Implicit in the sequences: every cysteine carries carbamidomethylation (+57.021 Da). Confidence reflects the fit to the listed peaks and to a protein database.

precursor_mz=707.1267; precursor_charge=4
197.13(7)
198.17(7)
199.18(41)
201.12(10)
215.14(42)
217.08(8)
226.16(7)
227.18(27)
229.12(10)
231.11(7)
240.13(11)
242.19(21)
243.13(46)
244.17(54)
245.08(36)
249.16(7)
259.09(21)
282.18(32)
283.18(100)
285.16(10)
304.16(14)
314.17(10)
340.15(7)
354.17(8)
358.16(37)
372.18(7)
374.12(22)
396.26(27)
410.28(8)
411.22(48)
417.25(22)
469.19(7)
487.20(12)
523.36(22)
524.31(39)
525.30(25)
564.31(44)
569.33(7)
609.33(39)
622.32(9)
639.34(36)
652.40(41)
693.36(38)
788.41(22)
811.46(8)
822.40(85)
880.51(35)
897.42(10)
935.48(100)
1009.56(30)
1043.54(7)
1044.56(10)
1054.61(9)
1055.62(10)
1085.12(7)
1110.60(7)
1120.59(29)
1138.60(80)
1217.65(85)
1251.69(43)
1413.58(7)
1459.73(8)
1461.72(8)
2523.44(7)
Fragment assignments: y2 = 304.16, y3 = 417.25, y4 = 564.31, y5 = 693.36, y6 = 822.40, y7 = 935.48, y9 = 1120.59, y10 = 1217.65, y10++ = 609.33, y12 = 1461.72, b2 = 242.19, b4 = 410.28, b5 = 523.36, b6 = 652.40, b8 = 880.51, b9 = 1009.56, b10 = 1138.60, b11 = 1251.69, b4-NH3++ = 197.13, a10 = 1110.60, int. LI-CO = 199.18, int. LD-CO = 201.12, int. LE-CO = 215.14, int. DE-CO = 217.08, int. LI = 227.18, int. LD = 229.12, int. LE = 243.13, int. DE = 245.08, int. EE = 259.09, int. LPA = 282.18, int. PGK = 283.18, int. ALE = 314.17, int. ELD-H2O = 340.15, int. EEL-H2O = 354.17, int. ELD = 358.16, int. EEL = 372.18, int. DEE = 374.12, int. PGKI = 396.26, int. PALE = 411.22, int. ELDE = 487.20, int. PALEL = 524.31, int. PGKIE = 525.30, int. PALELD = 639.34
Interpretation: KLPALELDEELIEDPGKIEEFLER, 99%
PTMs: none; Calculated monoisotopic mass: 2824.4746 Da; Share of listed intensity explained: 86%; Bonds covered: 17 of 23; Neutral mass: 2824.478 Da; Stretches of unproven order: K1-L2, P3-A4, L7-D8, E13-D14, G16-K17, E23-R24

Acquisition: Protein digestion was performed with trypsin. Data acquired on Q Exactive.